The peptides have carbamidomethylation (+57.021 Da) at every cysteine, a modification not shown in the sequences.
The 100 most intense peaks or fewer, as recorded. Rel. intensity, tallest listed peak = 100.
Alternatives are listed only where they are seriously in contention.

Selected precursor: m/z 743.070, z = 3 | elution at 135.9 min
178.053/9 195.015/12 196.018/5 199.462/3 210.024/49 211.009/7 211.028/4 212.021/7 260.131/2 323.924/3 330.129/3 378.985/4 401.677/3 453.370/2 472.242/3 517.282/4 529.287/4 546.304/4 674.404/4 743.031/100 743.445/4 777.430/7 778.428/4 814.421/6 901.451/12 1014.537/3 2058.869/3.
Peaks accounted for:
- 330.129: EEA internal
- 529.287: y4
- 546.304: b4
- 674.404: b5
- 814.421: y7
- 901.451: y8
- 1014.537: y9
Possible sequences:
* ERLFKPLEEALSGVEPWAR, probability 90%
Calculated mass: 2226.1797 Da; Cleavages seen: 6 of 18; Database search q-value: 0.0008

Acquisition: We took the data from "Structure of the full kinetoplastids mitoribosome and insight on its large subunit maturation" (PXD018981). The study covers Leishmania tarentolae and Trypanosoma cruzi cruzi. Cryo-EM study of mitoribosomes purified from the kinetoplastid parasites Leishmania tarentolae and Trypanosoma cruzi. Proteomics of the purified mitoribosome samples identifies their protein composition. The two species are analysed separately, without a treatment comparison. Digest: trypsin. Mass spectrometer: Q Exactive.